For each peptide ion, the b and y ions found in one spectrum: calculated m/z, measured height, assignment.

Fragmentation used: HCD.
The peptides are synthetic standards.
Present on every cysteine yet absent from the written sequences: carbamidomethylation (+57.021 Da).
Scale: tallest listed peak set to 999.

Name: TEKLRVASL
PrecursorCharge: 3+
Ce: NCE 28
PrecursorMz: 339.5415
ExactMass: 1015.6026
peakList:
  132.102: 999  # y1
  219.134: 217  # y2
  231.098: 881  # b2
  314.692: 587  # b5^2
  364.227: 271  # b6^2
  399.745: 575  # b7^2
  443.261: 851  # b8^2
  658.425: 82  # y6
  798.483: 168  # b7

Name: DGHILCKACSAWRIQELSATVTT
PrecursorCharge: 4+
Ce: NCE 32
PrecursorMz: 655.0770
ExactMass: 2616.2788
peakList:
  120.066: 999  # y1
  221.113: 689  # y2
  310.115: 774  # b3
  423.199: 452  # b4
  448.226: 60  # b8^2
  528.242: 68  # b9^2
  536.283: 224  # b5
  642.642: 336  # b16^3
  680.336: 227  # b17^3
  696.313: 98  # b6
  709.347: 255  # b18^3
  833.414: 90  # b22^3
  898.938: 92  # b15^2
  963.459: 274  # b16^2
  1020.001: 183  # b17^2
  1063.517: 153  # b18^2
  1099.036: 109  # b19^2
  1149.560: 72  # b20^2

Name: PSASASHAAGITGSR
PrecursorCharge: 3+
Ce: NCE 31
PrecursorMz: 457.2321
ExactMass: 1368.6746
peakList:
  175.119: 57  # y1
  185.092: 147  # b2
  256.129: 41  # b3
  319.172: 65  # y3
  319.648: 522  # b7^2
  343.161: 26  # b4
  355.167: 321  # b8^2
  390.685: 81  # b9^2
  414.198: 15  # b5
  419.196: 94  # b10^2
  420.220: 205  # y4
  435.233: 205  # y9^2
  478.749: 111  # y10^2
  501.230: 63  # b6
  514.268: 81  # y11^2
  533.304: 66  # y5
  557.784: 264  # y12^2
  590.326: 455  # y6
  593.302: 416  # y13^2
  598.289: 18  # b14^2
  636.818: 999  # y14^2
  638.289: 28  # b7
  661.363: 670  # y7
  732.400: 483  # y8
  837.385: 19  # b10
  869.459: 103  # y9
  956.491: 73  # y10
  1027.528: 17  # y11

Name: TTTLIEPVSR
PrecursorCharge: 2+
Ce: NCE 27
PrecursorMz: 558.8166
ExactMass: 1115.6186
peakList:
  203.103: 330  # b2
  262.151: 25  # y2
  294.161: 3  # y5^2
  304.150: 158  # b3
  350.703: 58  # y6^2
  361.219: 10  # y3
  407.245: 34  # y7^2
  417.234: 214  # b4
  457.769: 102  # y8^2
  458.272: 760  # y4
  508.293: 16  # y9^2
  530.318: 59  # b5
  587.315: 903  # y5
  659.361: 15  # b6
  700.399: 999  # y6
  813.483: 330  # y7
  914.531: 467  # y8
  1015.578: 7  # y9

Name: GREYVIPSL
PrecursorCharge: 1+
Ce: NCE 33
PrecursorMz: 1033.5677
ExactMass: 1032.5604
peakList:
  214.130: 186  # b2
  219.134: 75  # y2
  316.187: 623  # y3
  343.172: 210  # b3
  429.271: 194  # y4
  506.236: 194  # b4
  605.304: 620  # b5
  718.388: 999  # b6
  815.441: 40  # b7
  902.473: 178  # b8